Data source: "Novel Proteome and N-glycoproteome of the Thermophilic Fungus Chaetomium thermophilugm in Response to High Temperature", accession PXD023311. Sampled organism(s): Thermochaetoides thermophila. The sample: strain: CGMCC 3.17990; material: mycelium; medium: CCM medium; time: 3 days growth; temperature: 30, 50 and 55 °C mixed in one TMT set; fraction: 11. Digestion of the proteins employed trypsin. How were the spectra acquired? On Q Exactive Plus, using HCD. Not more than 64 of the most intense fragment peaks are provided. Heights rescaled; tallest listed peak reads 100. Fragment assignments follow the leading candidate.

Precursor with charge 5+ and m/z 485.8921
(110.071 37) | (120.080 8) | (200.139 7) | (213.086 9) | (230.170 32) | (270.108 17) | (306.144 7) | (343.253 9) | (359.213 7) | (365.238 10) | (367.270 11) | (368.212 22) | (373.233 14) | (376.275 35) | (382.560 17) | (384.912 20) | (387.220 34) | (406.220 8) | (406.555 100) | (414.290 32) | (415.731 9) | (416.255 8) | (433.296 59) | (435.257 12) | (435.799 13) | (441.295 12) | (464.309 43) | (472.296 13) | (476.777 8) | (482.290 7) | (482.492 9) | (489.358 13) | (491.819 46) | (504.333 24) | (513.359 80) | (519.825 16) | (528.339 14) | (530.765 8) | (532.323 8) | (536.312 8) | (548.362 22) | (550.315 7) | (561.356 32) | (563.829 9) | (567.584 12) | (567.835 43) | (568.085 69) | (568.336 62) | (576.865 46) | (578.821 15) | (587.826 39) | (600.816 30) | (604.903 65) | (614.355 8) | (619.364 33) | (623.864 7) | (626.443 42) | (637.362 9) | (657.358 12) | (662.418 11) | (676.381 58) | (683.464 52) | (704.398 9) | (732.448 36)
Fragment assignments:
y1 +K[TMT6plex]: 376.275
y2++ +K[TMT6plex]: 367.270
y3++ +H: 435.799
y4++ +G: 464.309
y5++ +Q: 528.339
y6++ +P: 576.865
y6+++: 384.912
b1 +[TMT6plex]-E: 359.213
b2 +L: 472.296
b3 +F: 619.364
b4 +L: 732.448
b5++ +H: 435.257
b8++ +TFG: 587.826
b9++ +V: 637.362
y5-NH3++: 519.825
b6-H2O++: 476.777
b7-H2O++: 550.315
b8-H2O++: 578.821
parent-H2O^5: 482.290
int. TFG: 306.144
imm(H): 110.071
imm(F): 120.080
whole tag: 230.170
parent-H2O^5 isotope: 482.492
Candidate peptides:
* [TMT6plex]-ELFLHTFGVPQGHK[TMT6plex]K[TMT6plex] (99%)
Elemental formula: C106[13C]12H184N25[15N]3O26
Mass error: -0.4 ppm
Share of listed intensity explained: 30%
Backbone bonds with an ion: 12 of 14
Protein: Brix domain-containing protein (CTHT_0004820, G0RXZ3)
Precursor neutral mass: 2424.424 Da